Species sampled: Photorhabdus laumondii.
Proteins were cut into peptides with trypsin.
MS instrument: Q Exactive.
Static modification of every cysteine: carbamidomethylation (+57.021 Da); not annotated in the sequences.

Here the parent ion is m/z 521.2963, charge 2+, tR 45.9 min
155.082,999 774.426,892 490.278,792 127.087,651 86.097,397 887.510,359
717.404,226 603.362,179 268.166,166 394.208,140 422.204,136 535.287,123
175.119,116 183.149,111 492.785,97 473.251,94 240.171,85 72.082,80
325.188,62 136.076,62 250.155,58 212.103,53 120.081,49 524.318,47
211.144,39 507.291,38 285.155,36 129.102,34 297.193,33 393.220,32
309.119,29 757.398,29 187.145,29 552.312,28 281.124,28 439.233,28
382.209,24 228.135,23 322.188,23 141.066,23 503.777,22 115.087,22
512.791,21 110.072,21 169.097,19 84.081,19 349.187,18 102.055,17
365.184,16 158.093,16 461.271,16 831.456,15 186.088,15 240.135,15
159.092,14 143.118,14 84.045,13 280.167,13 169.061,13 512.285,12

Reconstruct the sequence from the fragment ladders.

The precursor appears at m/z 521.2963 with charge 2+; its neutral mass is 1040.578 Da.

y ladder, read from the C-terminal end, beginning with water plus a proton (19.018):
y1 175.119: +156.101 = R
y2 322.188: +147.069 = F
y3 393.220: +71.032 = A
y4 490.278: +97.058 = P
y5 603.362: +113.084 = L/I
y6 717.404: +114.042 = N
y7 774.426: +57.022 = G
y8 887.510: +113.084 = L/I
What remains between the final y ion and the whole peptide (MH+)? 154.08 = a gap, perhaps G + P

b series, read from the N-terminus, beginning at a proton (1.007):
b2 155.082: +154.075 = a gap, perhaps G + P
b3 268.166: +113.084 = L/I
b4 325.188: +57.022 = G
b5 439.233: +114.045 = N
b6 552.312: +113.079 = L/I

That gives <gap 154.075>LGNLPAFR; these steps do not settle the rest. I and L are not distinguished.

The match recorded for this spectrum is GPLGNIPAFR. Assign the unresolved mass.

Gap 154.075 -> GP (154.074)
Whole peptide: calculated 1040.577 Da, measured 1040.578.

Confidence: high
Interpreted peaks:
* 86.10 = imm. L/I
* 120.08 = imm. F
* 127.09 = a2
* 155.08 = b2
* 158.09 = y1-17
* 169.10 = internal-PA
* 175.12 = y1
* 183.15 = internal-PL-28
* 211.14 = internal-PL
* 228.14 = internal-NI
* 240.17 = a3
* 250.16 = b3-18
* 268.17 = b3
* 285.16 = internal-LGN
* 297.19 = a4
* 322.19 = y2
* 325.19 = b4
* 382.21 = internal-PLGN
* 393.22 = y3
* 422.20 = b5-17
* 439.23 = b5
* 473.25 = y4-17
* 490.28 = y4
* 492.79 = y9^2
* 512.29 = prec-18^2
* 524.32 = a6
* 535.29 = b6-17
* 552.31 = b6
* 603.36 = y5
* 717.40 = y6
* 757.40 = y7-17
* 774.43 = y7
* 887.51 = y8